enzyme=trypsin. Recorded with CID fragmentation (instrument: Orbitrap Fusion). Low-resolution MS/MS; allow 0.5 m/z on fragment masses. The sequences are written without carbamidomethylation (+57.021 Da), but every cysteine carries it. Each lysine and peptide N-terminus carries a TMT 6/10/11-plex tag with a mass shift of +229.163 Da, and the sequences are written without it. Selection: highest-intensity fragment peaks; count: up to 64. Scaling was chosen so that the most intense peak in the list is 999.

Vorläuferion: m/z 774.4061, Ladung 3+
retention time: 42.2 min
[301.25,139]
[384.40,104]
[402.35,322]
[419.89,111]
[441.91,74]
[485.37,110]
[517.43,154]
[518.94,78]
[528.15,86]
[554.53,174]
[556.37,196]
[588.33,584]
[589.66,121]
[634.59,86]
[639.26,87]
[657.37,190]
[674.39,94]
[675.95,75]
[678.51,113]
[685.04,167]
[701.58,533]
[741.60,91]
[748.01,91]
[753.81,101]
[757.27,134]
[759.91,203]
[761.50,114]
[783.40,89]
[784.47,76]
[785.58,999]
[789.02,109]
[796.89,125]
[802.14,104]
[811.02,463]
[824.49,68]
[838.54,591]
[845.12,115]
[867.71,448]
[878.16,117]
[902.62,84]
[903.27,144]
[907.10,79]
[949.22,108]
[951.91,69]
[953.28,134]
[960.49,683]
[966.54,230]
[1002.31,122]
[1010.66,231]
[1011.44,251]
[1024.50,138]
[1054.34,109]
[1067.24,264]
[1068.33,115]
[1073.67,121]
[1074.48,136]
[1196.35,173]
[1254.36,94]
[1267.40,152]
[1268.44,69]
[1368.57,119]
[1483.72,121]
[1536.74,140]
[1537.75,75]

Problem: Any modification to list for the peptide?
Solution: Nope.

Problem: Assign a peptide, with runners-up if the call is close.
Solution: {"APSATQPATAETQHIADQVR": "99%"}

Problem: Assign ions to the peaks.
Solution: b1 (301.25), y3 (402.35), y7++ (419.89), b7++ (441.91), b3 (485.37), y4 (517.43), b10-H2O++ (554.53), b4 (556.37), y5 (588.33), y11++ (634.59), b5 (657.37), y12-H2O++ (675.95), b12++ (678.51), y12++ (685.04), y6 (701.58), b6 (785.58), b14-H2O++ (802.14), b14++ (811.02), y7 (838.54), b15++ (867.71), b16++ (903.27), b17++ (960.49), y8 (966.54), y19++ (1011.44), b18++ (1024.50), b19++ (1074.48), y12 (1368.57), b13 (1483.72), y14 (1536.74), y14 isotope (1537.75)